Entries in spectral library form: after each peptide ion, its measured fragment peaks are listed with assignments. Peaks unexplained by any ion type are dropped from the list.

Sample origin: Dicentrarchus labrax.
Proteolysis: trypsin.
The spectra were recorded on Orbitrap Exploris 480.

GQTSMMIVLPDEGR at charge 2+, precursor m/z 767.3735
[169.061,16] "b2-NH3"
[175.119,7] "y1"
[186.087,35] "b2"
[187.072,4] "EG internal"
[232.141,13] "y2"
[269.125,6] "b3-H2O"
[270.110,6] "b3-NH3"
[287.135,11] "b3"
[302.117,10] "TSM-H2O internal"
[320.126,6] "TSM internal"
[356.156,10] "b4-H2O"
[361.184,36] "y3"
[451.168,6] "TSMM internal"
[476.212,4] "y4"
[487.193,7] "b5-H2O"
[505.210,5] "b5"
[556.238,9] "y5-NH3"
[573.263,93] "y5"
[669.319,5] "y6-NH3"
[686.347,66] "y6"
[731.322,6] "b7-H2O"
[749.329,5] "b7"
[785.415,100] "y7"
[830.394,4] "b8-H2O"
[848.406,4] "b8"
[898.500,69] "y8"
[1029.539,74] "y9"
[1160.580,25] "y10"
[1247.614,28] "y11"
[1348.663,20] "y12"
Estimated confidence: near certain

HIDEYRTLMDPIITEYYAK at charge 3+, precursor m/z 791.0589
[129.102,37] "y1-H2O"
[130.086,21] "y1-NH3"
[136.076,78] "imm. Y"
[147.113,34] "y1"
[183.149,11] "PI-CO internal"
[200.139,11] "y2-H2O"
[211.144,8] "PI internal"
[218.150,34] "y2"
[223.155,100] "a2"
[231.097,6] "TE internal"
[251.150,58] "b2"
[326.171,6] "DPI internal"
[366.179,7] "b3"
[381.213,19] "y3"
[394.161,7] "TEY internal"
[514.759,9] "b8 2+"
[544.275,18] "y4"
[549.294,5] "y9 2+"
[580.284,6] "b9 2+"
[637.795,66] "b10 2+"
[673.317,9] "y5"
[686.321,22] "b11 2+"
[717.381,6] "PIITEY internal"
[742.864,38] "b12 2+"
[774.368,21] "y6"
[799.406,18] "b13 2+"
[840.922,15] "b14-H2O 2+"
[841.425,18] "b14-NH3 2+"
[849.929,10] "b14 2+"
[887.452,19] "y7"
[905.445,14] "b15-H2O 2+"
[914.452,16] "b15 2+"
[938.982,8] "y15 2+"
[995.983,6] "b16 2+"
[996.480,8] "b16 2+ M+1"
[1061.023,41] "y17 2+"
[1097.588,46] "y9"
[1117.567,17] "y18 2+"
[1159.561,6] "b9"
[1212.623,8] "y10"
[1274.585,22] "b10"
Estimated confidence: near certain

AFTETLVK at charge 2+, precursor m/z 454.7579
[120.081,65] "imm. F"
[129.102,100] "y1-H2O"
[130.086,25] "y1-NH3"
[147.113,37] "y1"
[191.118,52] "a2"
[219.114,9] "b2"
[246.182,8] "y2"
[410.236,8] "y7-H2O 2+"
[445.750,6] "p-H2O 2+"
[460.313,9] "y4"
[589.358,7] "y5"
[690.404,38] "y6"
Estimated confidence: very likely

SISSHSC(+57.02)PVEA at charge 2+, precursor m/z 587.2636
[169.134,46] "PV-CO internal"
[173.128,94] "a2"
[197.128,13] "PV internal"
[201.087,100] "y2-H2O"
[201.123,25] "b2"
[219.098,13] "y2"
[326.172,9] "PVE internal"
[380.155,6] "b7 2+"
[399.163,4] "SSHS internal"
[415.221,6] "y4"
[419.679,6] "b8-H2O 2+"
[428.683,9] "b8 2+"
[484.252,4] "a5"
[512.247,8] "b5"
[581.263,6] "b6-H2O"
[599.281,11] "b6"
[731.314,8] "a7"
[741.299,24] "b7-H2O"
[759.309,68] "b7"
[856.364,8] "b8"
[927.430,11] "a9"
[937.428,5] "b9-H2O"
[955.427,30] "b9"
[973.405,8] "y9"
Estimated confidence: near certain

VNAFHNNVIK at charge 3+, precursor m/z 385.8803
[120.081,58] "imm. F"
[129.102,58] "y1-H2O"
[130.086,64] "y1-NH3"
[147.113,100] "y1"
[197.092,15] "b2-NH3"
[214.120,27] "b2"
[260.197,33] "y2"
[333.157,17] "b6-H2O 2+"
[362.710,58] "y6 2+"
[436.243,37] "y7 2+"
[465.224,17] "HNNV internal"
[471.762,37] "y8 2+"
[520.272,36] "y9-NH3 2+"
[528.787,31] "y9 2+"
[587.353,36] "y5"
[683.324,15] "b6"
[724.410,59] "y6"
[780.344,21] "b7-NH3"
[797.373,39] "b7"
[871.483,27] "y7"
Estimated confidence: near certain

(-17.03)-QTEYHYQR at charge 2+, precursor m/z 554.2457
[136.076,72] "imm. Y"
[158.093,11] "y1-NH3"
[175.119,60] "y1"
[185.092,8] "a2"
[195.075,5] "b2-H2O"
[213.088,9] "b2"
[273.135,7] "YH-CO internal"
[286.151,6] "y2-NH3"
[301.130,11] "YH internal"
[302.154,61] "y4 2+"
[303.178,30] "y2"
[324.119,11] "b3-H2O"
[342.129,10] "b3"
[383.685,28] "y5 2+"
[439.202,9] "y6-H2O 2+"
[448.207,6] "y6 2+"
[449.215,6] "y3-NH3"
[466.241,100] "y3"
[545.247,40] "p-H2O 2+"
[586.277,6] "y4-NH3"
[603.300,78] "y4"
[614.257,25] "a5"
[642.252,25] "b5"
[766.364,24] "y5"
[805.317,8] "b6"
[895.408,6] "y6"
[933.383,8] "b7"
Estimated confidence: near certain